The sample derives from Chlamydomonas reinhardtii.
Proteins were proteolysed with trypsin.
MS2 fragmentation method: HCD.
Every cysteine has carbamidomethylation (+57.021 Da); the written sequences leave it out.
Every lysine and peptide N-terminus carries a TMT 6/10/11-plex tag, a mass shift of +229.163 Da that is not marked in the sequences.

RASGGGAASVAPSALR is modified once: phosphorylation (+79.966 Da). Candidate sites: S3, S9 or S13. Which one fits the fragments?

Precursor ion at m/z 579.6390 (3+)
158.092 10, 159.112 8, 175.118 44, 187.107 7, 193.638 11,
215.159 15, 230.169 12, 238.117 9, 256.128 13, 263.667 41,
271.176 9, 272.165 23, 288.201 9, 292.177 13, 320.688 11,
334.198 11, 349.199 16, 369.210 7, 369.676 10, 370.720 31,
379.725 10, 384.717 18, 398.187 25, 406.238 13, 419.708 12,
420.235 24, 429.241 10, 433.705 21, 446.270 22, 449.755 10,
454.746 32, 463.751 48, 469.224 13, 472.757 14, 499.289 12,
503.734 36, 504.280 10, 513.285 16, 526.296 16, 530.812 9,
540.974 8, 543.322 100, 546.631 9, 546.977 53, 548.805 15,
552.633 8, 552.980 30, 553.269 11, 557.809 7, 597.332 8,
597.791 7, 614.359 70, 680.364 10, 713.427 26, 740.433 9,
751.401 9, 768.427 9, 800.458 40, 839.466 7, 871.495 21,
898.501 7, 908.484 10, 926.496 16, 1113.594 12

S3 is the modified position, so the peptide reads RAS(ph)GGGAASVAPSALR. With the modification on S3 there is a fit to b6^2 at 398.187, y8 at 800.458 and y9 at 871.495; with it on S9 there is not. Modification at S3 explains y5 at 543.322, y6 at 614.359 and y8 at 800.458; modification at S13 does not.

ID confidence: 99%
Peak annotations:
- 158.092: y1-NH3
- 159.112: int SV-CO
- 175.118: y1
- 187.107: int SV
- 193.638: b1^2
- 230.169: cleaved tag
- 238.117: int APS-H2O
- 256.128: int APS
- 263.667: b3-H3PO4^2
- 271.176: y2-NH3
- 272.165: y5^2
- 288.201: y2
- 292.177: b4-H3PO4^2
- 320.688: b5-H3PO4^2
- 349.199: b6-H3PO4^2
- 369.210: int PSAL
- 369.676: b5^2
- 384.717: b7-H3PO4^2
- 398.187: b6^2
- 420.235: b8-H3PO4^2
- 429.241: y4-NH3
- 433.705: b7^2
- 446.270: y4
- 463.751: b9-H3PO4^2
- 469.224: b8^2
- 503.734: b9-H2O^2
- 513.285: b10-H3PO4^2
- 526.296: y5-NH3
- 543.322: y5
- 546.977: prec-H3PO4^3
- 548.805: b11-H3PO4^2
- 553.269: b10-H2O^2
- 597.332: y6-NH3
- 597.791: b11^2
- 614.359: y6
- 713.427: y7
- 768.427: b7-H3PO4
- 800.458: y8
- 839.466: b8-H3PO4
- 871.495: y9
- 926.496: b9-H3PO4
- 1113.594: y13